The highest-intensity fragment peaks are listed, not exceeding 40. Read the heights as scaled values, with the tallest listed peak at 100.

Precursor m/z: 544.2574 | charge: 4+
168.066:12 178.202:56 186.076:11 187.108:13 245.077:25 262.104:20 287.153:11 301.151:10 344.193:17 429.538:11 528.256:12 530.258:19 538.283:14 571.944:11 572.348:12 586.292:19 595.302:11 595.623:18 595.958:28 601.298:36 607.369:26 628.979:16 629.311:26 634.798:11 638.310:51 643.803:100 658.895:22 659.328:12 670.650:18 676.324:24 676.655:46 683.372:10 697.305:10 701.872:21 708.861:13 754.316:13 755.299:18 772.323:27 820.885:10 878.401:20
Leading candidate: SGKAGEAQDKAQDVGRDAQNE
Est. probability: 90%
Modified residues: none
Chemical formula: C85H140N30O37
Theoretical neutral mass: 2172.9996 Da
Bonds covered: 9 of 20
Stretches of unproven order: S1-A4, G5-E6, Q8-Q12, V14-D17
Ion assignments: 245.077 is y2-17 | 262.104 is y2 | 301.151 is b7^2+ | 344.193 is b4 | 429.538 is b13^3+ | 530.258 is b6 | 571.944 is b17^3+ | 586.292 is b12^2+ | 595.623 is b18^3+ | 595.958 is b18^3+ isotope | 601.298 is b7 | 634.798 is b13-18^2+ | 638.310 is b19^3+ | 643.803 is b13^2+ | 676.324 is b20^3+ | 676.655 is b20^3+ isotope | 772.323 is y7-17 | 878.401 is y16-18^2+

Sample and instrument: Sample organism: Physcomitrium patens. Experimental condition: material: gametophore; extract: endogenous peptides. The peptides under study were measured in the absence of a protease digestion step. Spectra were acquired by HCD fragmentation; the instrument was Q Exactive HF.